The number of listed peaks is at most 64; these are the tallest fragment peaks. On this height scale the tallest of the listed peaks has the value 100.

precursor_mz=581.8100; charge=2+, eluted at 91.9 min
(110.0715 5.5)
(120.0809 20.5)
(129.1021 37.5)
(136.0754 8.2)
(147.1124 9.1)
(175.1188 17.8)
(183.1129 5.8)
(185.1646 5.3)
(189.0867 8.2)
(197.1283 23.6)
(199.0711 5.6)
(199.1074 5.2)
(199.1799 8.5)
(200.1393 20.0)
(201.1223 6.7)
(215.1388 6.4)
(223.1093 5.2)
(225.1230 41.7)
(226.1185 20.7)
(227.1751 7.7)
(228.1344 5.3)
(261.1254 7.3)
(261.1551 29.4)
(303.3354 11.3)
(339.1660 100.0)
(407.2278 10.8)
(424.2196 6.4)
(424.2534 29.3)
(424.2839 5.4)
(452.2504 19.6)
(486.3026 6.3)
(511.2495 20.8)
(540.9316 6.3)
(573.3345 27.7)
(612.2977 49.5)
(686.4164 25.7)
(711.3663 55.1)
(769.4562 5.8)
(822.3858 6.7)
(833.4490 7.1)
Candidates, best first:
1. (pyro)-QLNIVTSYNK [near certain]
PTMs: cyclisation to pyroglutamate on the N-terminus
Elemental formula: C52H83N13O17
Calculated mass: 1161.6030 Da
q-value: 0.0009
Source protein: Vitellogenin (AWC38_SpisGene2954, A0A2B4SSW5)
Species: Stylophora pistillata
Observed mass: 1161.605 Da
Order not fixed by the main ion series: Q1-L2
Peak assignments: 147.1124 is y1, 261.1551 is y2, 424.2196 is y3, 511.2495 is y4, 612.2977 is y5, 711.3663 is y6, 225.1230 is b2, 339.1660 is b3, 452.2504 is b4, 129.1021 is y1-H2O, 197.1283 is a2, 424.2534 is a4, 183.1129 is internal VT-H2O, 189.0867 is internal TS, 200.1393 is internal LN-CO, 201.1223 is internal VT, 228.1344 is internal LN, 136.0754 is Imm-Y

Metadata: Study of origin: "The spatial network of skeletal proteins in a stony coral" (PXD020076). Sample organism: Stylophora pistillata. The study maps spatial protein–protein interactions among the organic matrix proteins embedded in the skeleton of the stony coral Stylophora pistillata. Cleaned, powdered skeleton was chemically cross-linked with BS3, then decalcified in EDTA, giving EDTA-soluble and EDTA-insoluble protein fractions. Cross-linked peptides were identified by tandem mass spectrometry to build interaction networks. Conditions of this sample: material: skeleton (cleaned skeletal powder); treatment: BS3 cross-linking; extract: EDTA-soluble skeletal organic matrix. Peptides were generated by digestion with trypsin. Measured on Q Exactive HF.